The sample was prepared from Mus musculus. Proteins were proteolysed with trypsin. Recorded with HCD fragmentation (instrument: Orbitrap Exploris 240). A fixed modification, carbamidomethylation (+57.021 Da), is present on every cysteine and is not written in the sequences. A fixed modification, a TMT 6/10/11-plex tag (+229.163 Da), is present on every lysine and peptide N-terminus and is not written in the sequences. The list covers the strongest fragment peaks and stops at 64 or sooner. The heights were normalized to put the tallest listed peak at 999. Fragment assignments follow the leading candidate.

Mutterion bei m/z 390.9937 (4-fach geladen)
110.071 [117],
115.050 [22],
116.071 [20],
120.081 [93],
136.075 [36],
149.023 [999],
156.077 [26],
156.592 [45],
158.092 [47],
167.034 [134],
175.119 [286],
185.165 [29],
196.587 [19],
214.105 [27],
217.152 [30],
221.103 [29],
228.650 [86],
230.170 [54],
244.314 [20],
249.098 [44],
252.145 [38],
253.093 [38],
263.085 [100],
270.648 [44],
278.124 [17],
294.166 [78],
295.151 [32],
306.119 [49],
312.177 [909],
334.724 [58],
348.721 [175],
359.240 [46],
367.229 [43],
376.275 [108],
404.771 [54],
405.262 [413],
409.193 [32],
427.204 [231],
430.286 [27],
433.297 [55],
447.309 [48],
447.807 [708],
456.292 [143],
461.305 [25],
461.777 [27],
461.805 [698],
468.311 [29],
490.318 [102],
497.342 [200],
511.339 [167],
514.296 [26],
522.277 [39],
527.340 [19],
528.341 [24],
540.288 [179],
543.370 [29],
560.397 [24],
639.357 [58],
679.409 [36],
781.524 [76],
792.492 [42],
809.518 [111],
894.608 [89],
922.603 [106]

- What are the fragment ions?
  175.119: y1 +R; 312.177: y2 +H; 156.592: y2(2+); 427.204: y3 +D; 214.105: y3(2+); 540.288: y4 +I; 270.648: y4(2+); 639.357: y5 +V; 461.777: y8(2+) +GLL; 348.721: b5(2+); 809.518: b6 +L; 405.262: b6(2+); 922.603: b7 +L; 461.805: b7(2+); 511.339: b8(2+) +V; 158.092: y1-NH3; 294.166: y2-H2O; 295.151: y2-NH3; 409.193: y3-H2O; 522.277: y4-H2O; 468.311: b2-NH3; 679.409: b5-NH3; 792.492: b6-NH3; 781.524: a6; 894.608: a7; 115.050: int. GG; 253.093: int. DH; 110.071: H immonium; 230.170: intact tag

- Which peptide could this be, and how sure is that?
  VRPGGLLVIDHR (very high, 99%)

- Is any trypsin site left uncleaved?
  Missed sites: 0.

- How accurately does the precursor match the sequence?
  Calculation gives m/z 390.9938, hence an error of -0.4 ppm.